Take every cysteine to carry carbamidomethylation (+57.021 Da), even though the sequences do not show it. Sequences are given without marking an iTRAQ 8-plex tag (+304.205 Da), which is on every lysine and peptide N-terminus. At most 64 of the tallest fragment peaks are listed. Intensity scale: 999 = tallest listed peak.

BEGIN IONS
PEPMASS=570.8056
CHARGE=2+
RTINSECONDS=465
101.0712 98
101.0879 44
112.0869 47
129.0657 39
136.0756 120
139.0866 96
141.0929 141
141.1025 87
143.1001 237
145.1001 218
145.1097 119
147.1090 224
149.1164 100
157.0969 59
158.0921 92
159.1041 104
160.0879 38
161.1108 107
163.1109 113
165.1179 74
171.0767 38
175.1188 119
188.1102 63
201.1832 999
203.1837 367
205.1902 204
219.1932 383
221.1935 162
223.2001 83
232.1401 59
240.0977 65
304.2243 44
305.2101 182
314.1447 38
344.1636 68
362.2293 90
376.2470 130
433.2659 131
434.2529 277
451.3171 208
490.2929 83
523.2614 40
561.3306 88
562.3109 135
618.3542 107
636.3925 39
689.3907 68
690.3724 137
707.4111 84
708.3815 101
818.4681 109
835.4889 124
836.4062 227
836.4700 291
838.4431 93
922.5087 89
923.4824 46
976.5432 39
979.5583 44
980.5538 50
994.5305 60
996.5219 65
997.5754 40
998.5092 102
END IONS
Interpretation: GQQYQGR
Conf.: 90%
Mods: only the fixed ones
Chemical formula: C41[13C]7H77N16[15N]O15
Precursor mass error: -2.1 ppm
Protein: Prothrombin (F2, P00734)
Neutral mass: 1139.597 Da
Residues the ladder does not order: Y4-Q5
Marked peaks:
  101.07 imm Q
  112.09 imm R-NH3
  136.08 imm Y
  158.09 y1-NH3
  175.12 y1
  232.14 y2
  305.21 whole tag
  362.23 b1
  490.29 b2
  523.26 y4
  618.35 b3

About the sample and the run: Sample organism: Homo sapiens. The peptides result from digestion with trypsin. Source instrument: Q Exactive.